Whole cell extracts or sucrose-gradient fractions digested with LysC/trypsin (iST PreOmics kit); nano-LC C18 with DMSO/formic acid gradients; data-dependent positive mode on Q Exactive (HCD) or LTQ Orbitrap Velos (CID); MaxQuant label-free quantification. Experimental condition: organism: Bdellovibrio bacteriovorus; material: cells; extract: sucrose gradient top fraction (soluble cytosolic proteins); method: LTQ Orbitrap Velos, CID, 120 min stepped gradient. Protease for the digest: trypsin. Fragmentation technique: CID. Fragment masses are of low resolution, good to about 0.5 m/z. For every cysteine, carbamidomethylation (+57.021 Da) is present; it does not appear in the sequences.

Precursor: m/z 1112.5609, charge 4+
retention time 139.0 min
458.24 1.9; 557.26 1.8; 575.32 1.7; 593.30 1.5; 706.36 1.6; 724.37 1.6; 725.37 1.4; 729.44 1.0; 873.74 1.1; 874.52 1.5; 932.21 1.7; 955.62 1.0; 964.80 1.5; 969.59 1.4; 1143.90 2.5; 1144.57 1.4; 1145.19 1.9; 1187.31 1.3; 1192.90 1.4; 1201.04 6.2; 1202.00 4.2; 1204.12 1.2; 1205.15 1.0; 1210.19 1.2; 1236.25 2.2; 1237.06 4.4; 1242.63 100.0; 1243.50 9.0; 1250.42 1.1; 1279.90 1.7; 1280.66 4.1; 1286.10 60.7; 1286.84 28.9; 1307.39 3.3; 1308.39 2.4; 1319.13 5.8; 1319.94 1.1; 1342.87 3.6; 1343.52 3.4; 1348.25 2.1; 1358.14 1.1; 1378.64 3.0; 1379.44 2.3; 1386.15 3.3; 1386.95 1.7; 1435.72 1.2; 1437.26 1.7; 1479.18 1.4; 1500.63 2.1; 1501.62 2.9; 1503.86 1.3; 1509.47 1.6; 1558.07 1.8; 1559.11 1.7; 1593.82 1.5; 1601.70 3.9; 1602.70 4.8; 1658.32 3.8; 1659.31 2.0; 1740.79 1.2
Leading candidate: EYNSVMPAQILSDEDAANVLTYIYSMWGNSKKVVTPADVK
Assignment confidence: 90%
Chemical formula: C198H308N48O64S2; Error: +8.6 ppm; Bonds covered: 6 of 39; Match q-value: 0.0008; Protein: Copper-containing nitrite reductase (B9G79_06270, A0A1Z3N6X4); Order not fixed by the main ion series: E1-I10, S12-D13, E14-D15, N18-V19, L20-K40
Identified fragments: 1201.04 (y21++) | 1307.39 (y23++ +NV) | 1378.64 (y25++ +AA) | 1500.63 (y27++ +ED) | 1601.70 (y29++ +SD) | 1658.32 (y30++ +L) | 1286.10 (y35+++ or y12)